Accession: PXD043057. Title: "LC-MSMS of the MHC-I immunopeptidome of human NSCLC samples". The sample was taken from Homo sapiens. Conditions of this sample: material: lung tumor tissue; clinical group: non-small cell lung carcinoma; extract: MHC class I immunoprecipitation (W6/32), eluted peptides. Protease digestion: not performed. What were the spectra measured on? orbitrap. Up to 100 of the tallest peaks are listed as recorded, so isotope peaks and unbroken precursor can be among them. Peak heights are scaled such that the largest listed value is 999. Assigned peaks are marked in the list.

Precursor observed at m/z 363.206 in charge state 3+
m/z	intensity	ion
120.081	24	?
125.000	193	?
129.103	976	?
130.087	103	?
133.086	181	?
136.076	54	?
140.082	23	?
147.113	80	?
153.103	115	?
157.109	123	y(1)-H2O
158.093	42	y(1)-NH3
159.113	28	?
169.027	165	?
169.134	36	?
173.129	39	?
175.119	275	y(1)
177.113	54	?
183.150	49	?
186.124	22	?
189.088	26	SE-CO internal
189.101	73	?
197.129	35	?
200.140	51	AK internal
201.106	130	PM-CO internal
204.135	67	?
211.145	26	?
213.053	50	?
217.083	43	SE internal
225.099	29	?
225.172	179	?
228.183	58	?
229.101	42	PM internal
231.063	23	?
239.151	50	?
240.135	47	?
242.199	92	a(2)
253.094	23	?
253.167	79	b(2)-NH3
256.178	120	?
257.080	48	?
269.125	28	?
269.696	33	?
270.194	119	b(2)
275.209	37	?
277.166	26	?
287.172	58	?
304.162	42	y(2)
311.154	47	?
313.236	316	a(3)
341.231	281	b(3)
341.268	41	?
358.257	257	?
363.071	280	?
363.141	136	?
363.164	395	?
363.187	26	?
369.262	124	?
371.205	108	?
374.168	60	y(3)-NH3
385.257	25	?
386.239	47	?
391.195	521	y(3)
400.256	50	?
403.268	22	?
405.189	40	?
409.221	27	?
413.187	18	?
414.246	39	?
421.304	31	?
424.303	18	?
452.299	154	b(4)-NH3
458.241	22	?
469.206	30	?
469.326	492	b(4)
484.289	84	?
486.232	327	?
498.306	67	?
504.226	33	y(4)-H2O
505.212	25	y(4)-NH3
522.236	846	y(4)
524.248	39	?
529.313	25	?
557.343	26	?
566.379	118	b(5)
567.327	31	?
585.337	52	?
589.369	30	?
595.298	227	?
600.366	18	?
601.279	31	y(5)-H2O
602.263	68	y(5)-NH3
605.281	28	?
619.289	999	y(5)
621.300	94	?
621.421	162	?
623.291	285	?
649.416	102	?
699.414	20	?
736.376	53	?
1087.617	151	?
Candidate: RLAKPMSER - 0.99
Calculated mass: 1086.5968 Da; Explained intensity: 43%; Bond coverage: 7 of 8; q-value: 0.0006; Taxon: Homo sapiens; Residues whose order the peaks leave open: R1-L2
Probably co-isolated: RVLESVQKK, charge 3, m/z 362.89; its peaks: 147.113 -> y(1), 256.178 -> b(2), 275.209 -> y(2), 369.262 -> b(3), 403.268 -> y(3), 498.306 -> b(4), 585.337 -> b(5), 589.369 -> y(5)